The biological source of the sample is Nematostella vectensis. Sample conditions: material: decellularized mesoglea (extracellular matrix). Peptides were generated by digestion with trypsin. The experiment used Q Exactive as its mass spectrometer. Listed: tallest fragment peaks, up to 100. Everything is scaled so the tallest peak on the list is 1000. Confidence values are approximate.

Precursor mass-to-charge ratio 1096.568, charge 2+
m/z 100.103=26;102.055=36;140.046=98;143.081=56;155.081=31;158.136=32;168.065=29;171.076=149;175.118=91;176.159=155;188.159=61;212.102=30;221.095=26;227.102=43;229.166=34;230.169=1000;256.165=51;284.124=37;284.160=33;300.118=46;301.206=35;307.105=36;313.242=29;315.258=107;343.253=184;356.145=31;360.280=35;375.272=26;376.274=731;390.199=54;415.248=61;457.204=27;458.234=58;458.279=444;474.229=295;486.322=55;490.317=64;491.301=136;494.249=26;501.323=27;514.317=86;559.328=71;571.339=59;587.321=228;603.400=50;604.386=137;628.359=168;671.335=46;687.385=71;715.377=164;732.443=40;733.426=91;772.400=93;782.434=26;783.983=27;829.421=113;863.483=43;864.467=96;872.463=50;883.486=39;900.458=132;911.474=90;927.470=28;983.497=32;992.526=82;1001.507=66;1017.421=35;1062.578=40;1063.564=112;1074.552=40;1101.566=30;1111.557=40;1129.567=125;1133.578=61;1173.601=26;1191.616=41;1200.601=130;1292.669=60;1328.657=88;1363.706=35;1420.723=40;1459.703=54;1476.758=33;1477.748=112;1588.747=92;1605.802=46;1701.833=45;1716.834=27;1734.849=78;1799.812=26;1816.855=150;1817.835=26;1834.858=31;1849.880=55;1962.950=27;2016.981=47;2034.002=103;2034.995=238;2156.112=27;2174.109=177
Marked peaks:
y_1 376.27
y_2 491.30
y_3 604.39
y_4 733.43
y_5 864.47
y_6 992.53
y_7 1063.56
y_8 1191.62
y_9 1292.67
y_10 1363.71
y_11 1420.72
y_12 1477.75
y_13 1605.80
y_14 1734.85
y_15 1849.88
b_1 343.25
b_2 458.28
b_3 587.32
b_4 715.38
b_5 772.40
b_6 829.42
b_7 900.46
b_8 1001.51
b_9 1129.57
b_10 1200.60
b_11 1328.66
b_12 1459.70
b_13 1588.75
b_14 1701.83
b_15 1816.86
y_8-H2O 1173.60
y_14-H2O 1716.83
b_8-H2O 983.50
b_9-H2O 1111.56
b_15-NH3 1799.81
a_1 315.26
a_3 559.33
a_4 687.39
a_7 872.46
a_9 1101.57
imm. E 102.06
intact tag 230.17
Candidate sequences:
1. (tmt)-LDEQGGATQAQMELN(deam)K(tmt) (0.99)
Formula: C86[13C]8H156N22[15N]2O33S; Calculated monoisotopic mass: 2191.1196 Da; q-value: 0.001; Taxon: Nematostella vectensis; Neutral mass: 2191.121 Da; Residues whose order the peaks leave open: none